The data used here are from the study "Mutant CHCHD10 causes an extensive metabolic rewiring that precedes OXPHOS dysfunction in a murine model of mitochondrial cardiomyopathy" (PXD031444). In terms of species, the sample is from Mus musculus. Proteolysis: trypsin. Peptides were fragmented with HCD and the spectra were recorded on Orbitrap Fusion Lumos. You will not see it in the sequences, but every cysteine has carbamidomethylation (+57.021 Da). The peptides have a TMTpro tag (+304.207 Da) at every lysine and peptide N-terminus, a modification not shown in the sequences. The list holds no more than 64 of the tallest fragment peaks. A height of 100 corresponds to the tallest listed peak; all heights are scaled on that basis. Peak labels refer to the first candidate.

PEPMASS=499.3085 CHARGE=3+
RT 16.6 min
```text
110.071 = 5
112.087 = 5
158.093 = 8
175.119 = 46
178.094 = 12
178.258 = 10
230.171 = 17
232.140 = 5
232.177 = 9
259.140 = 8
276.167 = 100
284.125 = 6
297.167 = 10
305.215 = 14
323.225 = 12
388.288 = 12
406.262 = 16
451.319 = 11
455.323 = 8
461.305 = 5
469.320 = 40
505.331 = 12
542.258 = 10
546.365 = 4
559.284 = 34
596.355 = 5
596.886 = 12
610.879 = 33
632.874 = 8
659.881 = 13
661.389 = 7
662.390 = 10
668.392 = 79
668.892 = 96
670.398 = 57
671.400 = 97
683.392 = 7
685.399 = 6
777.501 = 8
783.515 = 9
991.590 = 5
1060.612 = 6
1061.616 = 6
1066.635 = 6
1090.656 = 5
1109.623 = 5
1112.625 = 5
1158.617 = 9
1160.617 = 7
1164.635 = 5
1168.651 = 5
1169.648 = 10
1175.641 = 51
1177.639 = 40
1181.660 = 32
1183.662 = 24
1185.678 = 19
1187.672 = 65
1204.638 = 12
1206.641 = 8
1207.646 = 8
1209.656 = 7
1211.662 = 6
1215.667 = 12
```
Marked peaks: 175.119 y1 +R; 276.167 y2 +T; 559.284 y5 +PGE; 991.590 y6 +K; 1090.656 y7 +V; 406.262 b1 +T; 505.331 b2 +V; 469.320 b3++ +K; 610.879 b6++ +PGE; 158.093 y1-NH3; 259.140 y2-NH3; 542.258 y5-NH3; 284.125 int PGE; 112.087 imm. R-NH3; 305.215 cleaved tag
Candidate: TVKPGETR
How sure: 99%
Modifications: only the fixed ones; Chemical formula: C53[13C]14H116N14[15N]4O19; Precursor mass error: +1.4 ppm; Matched intensity: 28%; Cleavages seen: 5 of 7; Protein match: Titin (Ttn, A2ASS6); Protein's organism: Mus musculus; Neutral mass: 1494.904 Da; Order not fixed by the main ion series: P4-E6